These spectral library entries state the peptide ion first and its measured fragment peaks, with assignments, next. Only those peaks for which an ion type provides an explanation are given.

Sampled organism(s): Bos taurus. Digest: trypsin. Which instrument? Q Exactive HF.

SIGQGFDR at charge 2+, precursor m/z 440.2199
84.04 2.7 [imm. Q-NH3]
86.10 25.1 [imm. L/I]
101.07 2.5 [imm. Q]
112.09 1.0 [imm. R-NH3]
120.08 13.5 [imm. F]
158.09 1.8 [y1-NH3+]
173.13 100.0 [a2+]
175.12 11.5 [y1+]
177.10 3.3 [int GF-CO]
186.09 2.5 [int GQ]
201.12 15.8 [b2+]
205.10 1.4 [int GF]
240.13 1.1 [b3-H2O+]
258.15 1.7 [b3+]
273.12 1.2 [y2-NH3+]
290.15 1.6 [y2+]
302.65 1.8 [y5-H2O++]
437.21 1.4 [y3+]
477.21 1.1 [y4-NH3+]
494.24 13.5 [y4+]
622.30 2.3 [y5+]
662.28 2.7 [y6-NH3+]
679.32 38.1 [y6+]
Confidence: almost certain, 99%

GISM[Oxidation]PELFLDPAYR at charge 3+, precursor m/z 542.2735
120.08 69.5 [imm. F]
136.08 7.6 [imm. Y]
143.12 17.7 [a2+]
171.11 6.6 [b2+]
175.12 15.6 [y1+]
183.11 3.6 [int IS-H2O]
201.12 11.1 [int IS]
215.14 7.0 [int EL-CO]
227.10 7.7 [int PE]
229.12 18.5 [int LD]
233.16 11.0 [int LF-CO]
235.08 5.0 [int SM[Oxidation]]
243.13 6.4 [int EL]
253.64 23.2 [y4++]
261.16 4.9 [int LF]
338.18 3.5 [y2+]
340.19 8.0 [int PEL]
387.17 4.4 [b4-H2O+]
409.22 11.3 [y3+]
506.27 100.0 [y4+]
613.27 4.4 [b6-H2O+]
621.30 15.8 [y5+]
631.27 4.4 [b6+]
716.37 4.0 [y6-H2O+]
726.35 3.6 [b7-H2O+]
734.38 9.7 [y6+]
744.36 6.5 [b7+]
881.44 4.8 [y7+]
891.42 4.9 [b8+]
Confidence: almost certain, 99%

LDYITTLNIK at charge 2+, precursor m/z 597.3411
84.08 6.4 [imm. K-NH3]
86.10 100.0 [imm. L/I]
129.10 10.7 [y1-H2O+]
130.09 4.2 [y1-NH3+]
136.08 91.9 [imm. Y]
147.11 10.1 [y1+]
187.14 4.0 [int IT-CO]
197.13 3.4 [int IT-H2O]
201.12 19.8 [a2+]
215.14 4.5 [int IT]
228.13 4.7 [int LN]
229.12 32.3 [b2+]
249.16 25.7 [int YI-CO]
251.10 3.1 [int DY-CO]
260.20 4.4 [y2+]
277.15 3.4 [int YI]
279.10 4.5 [int DY]
357.21 6.4 [y3-NH3+]
374.24 7.6 [y3+]
378.20 2.6 [int YIT]
392.18 25.7 [b3+]
430.23 6.0 [int TTLN]
487.32 5.5 [y4+]
588.37 11.2 [y5+]
671.42 3.1 [y6-H2O+]
689.42 54.0 [y6+]
802.50 21.1 [y7+]
965.57 13.2 [y8+]
1080.59 6.9 [y9+]
Confidence: almost certain, 99%

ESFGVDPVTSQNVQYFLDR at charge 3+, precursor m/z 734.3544
169.13 15.5 [int PV-CO]
175.12 54.0 [y1+]
189.09 10.8 [a2+]
197.13 15.2 [int PV]
199.07 14.0 [b2-H2O+]
201.12 12.6 [int VT]
213.09 11.2 [int DP]
216.10 13.1 [int SQ]
243.11 6.3 [int QN]
280.17 9.0 [int PVT-H2O]
290.15 20.0 [y2+]
298.18 12.5 [int PVT]
330.14 7.8 [int SQN]
346.14 31.2 [b3-H2O+]
403.16 32.5 [b4-H2O+]
403.23 21.0 [y3+]
412.21 10.2 [y6-H2O++]
413.20 11.7 [int DPVT]
431.19 6.8 [int TSQN]
502.23 15.4 [b5-H2O+]
520.24 8.0 [b5+]
550.30 39.1 [y4+]
617.25 9.3 [b6-H2O+]
635.26 20.0 [b6+]
713.36 67.4 [y5+]
775.38 9.7 [y13-NH3++]
823.41 7.1 [y6-H2O+]
824.39 18.3 [y6-NH3+]
831.39 13.6 [b8+]
841.42 100.0 [y6+]
940.49 43.2 [y7+]
1037.50 11.6 [y8-NH3+]
1054.53 50.1 [y8+]
1182.60 12.0 [y9+]
1269.62 17.6 [y10+]
1370.67 13.1 [y11+]
Confidence: almost certain, 99%